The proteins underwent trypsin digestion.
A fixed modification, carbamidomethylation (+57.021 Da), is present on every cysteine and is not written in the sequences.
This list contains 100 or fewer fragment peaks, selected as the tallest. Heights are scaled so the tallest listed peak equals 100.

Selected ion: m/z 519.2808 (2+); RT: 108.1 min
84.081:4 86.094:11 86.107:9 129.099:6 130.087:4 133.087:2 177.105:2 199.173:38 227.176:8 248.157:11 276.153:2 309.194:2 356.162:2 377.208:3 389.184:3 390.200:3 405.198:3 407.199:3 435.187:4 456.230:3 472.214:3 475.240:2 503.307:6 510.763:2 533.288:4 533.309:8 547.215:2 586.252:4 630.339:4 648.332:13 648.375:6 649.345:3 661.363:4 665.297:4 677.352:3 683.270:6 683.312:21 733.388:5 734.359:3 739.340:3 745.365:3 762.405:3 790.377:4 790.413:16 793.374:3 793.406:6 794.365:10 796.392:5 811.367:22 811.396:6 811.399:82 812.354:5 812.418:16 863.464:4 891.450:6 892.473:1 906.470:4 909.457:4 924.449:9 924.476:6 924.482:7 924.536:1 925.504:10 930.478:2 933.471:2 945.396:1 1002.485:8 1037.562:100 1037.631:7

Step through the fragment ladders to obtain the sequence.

Precursor (2+) at m/z 519.2808: neutral mass 1036.547 Da.

y ions, from the C-terminus, starting at water plus a proton (19.018):
y2 248.157: +229.139 = a gap that may be K + T (this step gives no order)
y3 377.208: +129.051 = E
y4 533.309: +156.101 = R
y5 648.332: +115.023 = D
y6 811.396: +163.064 = Y
y7 924.476: +113.080 = L/I
Difference between MH+ and the last y ion: 113.08 = L/I

b fragments, read from the N-terminus, starting with one proton (1.007):
b2 227.176: +226.169 = maybe L/I + L/I
b 661.363: +434.187 = residues not identified by this step
b 790.413: +129.050 = E
b 891.450: +101.037 = T
From: last b ion; to: whole peptide (MH+ - H2O); difference: 128.09 = K

Peptide: LIYDRETK | calculated mass: 1036.555 Da. Telling L from I takes more than these masses.

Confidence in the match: 99%
Identified fragments:
248.157  y2 +TK
377.208  y3 +E
533.309  y4 +R
648.332  y5 +D
811.396  y6 +Y
924.476  y7 +I
227.176  b2 +LI
661.363  b5 +YDR
790.413  b6 +E
891.450  b7 +T
130.087  y1-NH3
793.374  y6-H2O
794.365  y6-NH3
906.470  y7-H2O
863.464  a7
510.763  precursor-NH3^2
1037.562  precursor
84.081  Imm-K-NH3
86.094  Imm-L/I